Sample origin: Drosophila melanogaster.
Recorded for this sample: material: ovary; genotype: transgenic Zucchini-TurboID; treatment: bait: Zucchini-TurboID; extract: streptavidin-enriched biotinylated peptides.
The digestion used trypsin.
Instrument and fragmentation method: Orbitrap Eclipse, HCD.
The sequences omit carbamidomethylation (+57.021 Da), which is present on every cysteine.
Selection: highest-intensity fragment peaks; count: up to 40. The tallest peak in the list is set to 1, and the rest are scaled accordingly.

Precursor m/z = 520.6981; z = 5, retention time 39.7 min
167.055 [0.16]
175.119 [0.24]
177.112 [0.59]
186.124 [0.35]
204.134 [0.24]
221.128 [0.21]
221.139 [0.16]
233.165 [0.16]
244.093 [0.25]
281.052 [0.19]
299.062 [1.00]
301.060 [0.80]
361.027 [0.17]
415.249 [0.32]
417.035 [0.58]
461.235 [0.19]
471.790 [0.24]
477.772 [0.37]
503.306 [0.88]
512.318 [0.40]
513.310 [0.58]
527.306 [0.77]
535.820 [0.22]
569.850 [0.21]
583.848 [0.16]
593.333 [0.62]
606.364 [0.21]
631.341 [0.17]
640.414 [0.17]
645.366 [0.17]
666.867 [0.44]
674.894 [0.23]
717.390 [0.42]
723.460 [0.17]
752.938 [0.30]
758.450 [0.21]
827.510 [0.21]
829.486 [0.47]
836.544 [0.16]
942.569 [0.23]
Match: ERILKAGGEVLTFDQLALRSPTGK, 99%
Elemental formula: C115H195N33O35 | Share of listed intensity explained: 45% | Backbone bonds with an ion: 13 of 23 | Protein: Large ribosomal subunit protein eL18 (RpL18, Q9VS34) | Protein positions: 111-134 | Protein's organism: Drosophila melanogaster | Precursor neutral mass: 2598.454 Da | Residues the ladder does not order: E1-L4, A6-E9, R19-T22, G23-K24
Peak assignments:
y2-H2O 186.12
y2 204.13
DQ internal 244.09
y8^2 415.25
y9^2 471.79
b9^2 477.77
b4 512.32
b10^2 527.31
y10^2 535.82
b11^2 583.85
y11^2 593.33
b5 640.41
y6 645.37
y12^2 666.87
y13^2 717.39
y7 758.45
y8 829.49
y9 942.57